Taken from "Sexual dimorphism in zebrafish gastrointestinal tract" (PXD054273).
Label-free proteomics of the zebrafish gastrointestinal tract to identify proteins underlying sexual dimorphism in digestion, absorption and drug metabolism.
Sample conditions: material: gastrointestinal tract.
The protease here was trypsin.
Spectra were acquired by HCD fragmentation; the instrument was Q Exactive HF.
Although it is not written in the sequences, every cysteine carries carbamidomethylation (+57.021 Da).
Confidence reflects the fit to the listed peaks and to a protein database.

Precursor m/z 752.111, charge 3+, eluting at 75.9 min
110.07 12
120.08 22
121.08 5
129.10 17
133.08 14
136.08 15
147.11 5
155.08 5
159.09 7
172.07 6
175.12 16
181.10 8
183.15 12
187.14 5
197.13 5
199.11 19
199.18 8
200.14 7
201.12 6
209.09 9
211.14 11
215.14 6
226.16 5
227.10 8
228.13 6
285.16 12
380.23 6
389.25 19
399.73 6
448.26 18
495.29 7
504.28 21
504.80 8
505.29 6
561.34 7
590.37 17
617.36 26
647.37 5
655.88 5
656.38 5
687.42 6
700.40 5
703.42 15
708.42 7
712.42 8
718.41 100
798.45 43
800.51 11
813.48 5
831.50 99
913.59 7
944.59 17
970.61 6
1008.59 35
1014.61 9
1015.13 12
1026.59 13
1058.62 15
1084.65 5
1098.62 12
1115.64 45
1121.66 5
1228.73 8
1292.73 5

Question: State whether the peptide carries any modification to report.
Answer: Modifications to report: none.

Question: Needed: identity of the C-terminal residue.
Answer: It is arginine (R).

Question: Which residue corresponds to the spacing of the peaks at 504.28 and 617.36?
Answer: Taking the difference yields 113.08, in agreement with leucine or isoleucine (L/I), residue mass 113.08.

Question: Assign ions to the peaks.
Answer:
y1: 175.12
y3: 389.25
y4: 504.28
y5: 617.36
y6: 718.41
y7: 831.50
y8: 944.59
y9: 1058.62
y10: 1115.64
y11: 1228.73
y19++: 1014.61
b2: 227.10
b10: 1026.59
b13++: 655.88
b14++: 712.42
y6-H2O: 700.40
y7-H2O: 813.48
y10-NH3: 1098.62
b2-H2O: 209.09
b8-H2O: 798.45
b8-H2O++: 399.73
b9-H2O++: 448.26
b10-H2O: 1008.59
b10-H2O++: 504.80
b10-NH3++: 505.29
b11-H2O: 1121.66
b11-H2O++: 561.34
b13-H2O: 1292.73
b13-NH3++: 647.37
b14-H2O++: 703.42
a2: 199.11
PG internal: 155.08
GN internal: 172.07
PL-CO internal: 183.15
LT-CO internal: 187.14
LT-H2O internal: 197.13
NL-CO internal: 200.14
PL internal: 211.14
LT internal: 215.14
PK internal: 226.16
NL internal: 228.13
LGN internal: 285.16
PGPK internal: 380.23
PLLGN internal: 495.29
PGPKPL internal: 590.37
b13++ isotope: 656.38

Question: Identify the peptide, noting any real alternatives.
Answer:
1) EPPGPKPLPLLGNLLTLDLTR, probability 99%

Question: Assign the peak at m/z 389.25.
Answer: The m/z 389.25 peak is y3, meaning the last 3 residues (LTR), charge 1+.